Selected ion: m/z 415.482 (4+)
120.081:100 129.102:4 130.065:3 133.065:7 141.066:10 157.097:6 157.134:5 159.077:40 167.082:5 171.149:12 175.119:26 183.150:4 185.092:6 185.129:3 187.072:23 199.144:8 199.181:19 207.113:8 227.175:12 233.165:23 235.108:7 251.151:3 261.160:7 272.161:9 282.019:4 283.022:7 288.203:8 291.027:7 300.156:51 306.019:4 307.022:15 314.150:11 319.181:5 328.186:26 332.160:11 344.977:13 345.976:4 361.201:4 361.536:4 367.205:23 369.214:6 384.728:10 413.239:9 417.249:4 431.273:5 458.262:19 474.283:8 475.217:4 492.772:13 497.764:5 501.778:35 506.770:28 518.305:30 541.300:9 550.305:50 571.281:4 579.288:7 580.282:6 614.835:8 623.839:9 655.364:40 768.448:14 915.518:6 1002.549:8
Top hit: DALLFPSFIHSQKR (near certain, 99%)
PTMs: none; Chemical formula: C77H119N21O20; Backbone bonds with an ion: 11 of 13; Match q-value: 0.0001; Organism: Bos taurus
Explained peaks:
120.081	immonium F
300.156	b3
550.305	y9(2+)
159.077	a2
655.364	y5
501.778	y8(2+)
518.305	y4
175.119	y1
328.186	y5(2+)
367.205	y9(3+)
233.165	int. LF-CO
187.072	b2
199.181	int. LL-CO
458.262	y7(2+)
768.448	y6
492.772	y8-H2O(2+)
227.175	int. LL
332.160	int. FPS
314.150	int. FPS-H2O
384.728	y6(2+)
413.239	b4
541.300	y9-H2O(2+)
272.161	a3
623.839	y10(2+)
614.835	y10-H2O(2+)
1002.549	y8
207.113	int. SF-CO
235.108	int. SF
261.160	int. LF
157.097	int. PS-CO
185.092	int. PS
915.518	y7
319.181	y5-H2O(2+)
157.134	int. AL-CO
431.273	y3
167.082	int. PS-H2O
251.151	int. IH
185.129	int. AL

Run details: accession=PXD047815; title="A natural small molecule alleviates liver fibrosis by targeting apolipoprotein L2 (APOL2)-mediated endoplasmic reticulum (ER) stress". Source species: Homo sapiens. Sample conditions: strain: LX-2; material: cell lysate; treatment: TGF-β1. Digestion: trypsin. MS2 spectra: HCD, acquired on Q Exactive.